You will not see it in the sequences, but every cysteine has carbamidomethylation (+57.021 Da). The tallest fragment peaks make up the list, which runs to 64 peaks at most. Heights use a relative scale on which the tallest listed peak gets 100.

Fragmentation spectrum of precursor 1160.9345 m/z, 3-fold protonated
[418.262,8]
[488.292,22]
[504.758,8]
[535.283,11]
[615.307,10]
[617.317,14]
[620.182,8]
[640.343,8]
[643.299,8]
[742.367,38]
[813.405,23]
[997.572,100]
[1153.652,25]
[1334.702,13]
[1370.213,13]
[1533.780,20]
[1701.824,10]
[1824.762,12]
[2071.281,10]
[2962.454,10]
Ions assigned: 742.367 is b7, 813.405 is b8, 1533.780 is y14, 1334.702 is y26(2+), 1370.213 is y27(2+), 535.283 is y5, 615.307 is a6, 643.299 is b6
Sequence: GFMIGHVAPEAMVGGPIALVKEGDEIVIDTATSR
Certainty: toss-up, 60%
Close rivals: none found
Neutral mass: 3479.782 Da

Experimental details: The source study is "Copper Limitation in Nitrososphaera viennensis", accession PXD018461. Species of origin: Nitrososphaera viennensis EN76. The sample: strain: EN76; material: cells; treatment: copper limitation (TETA chelator); time: 13 days; extract: TRIzol protein extract. Enzyme: trypsin. Which instrument? Q Exactive Plus. Note that fragments of known charge are reported as if singly charged.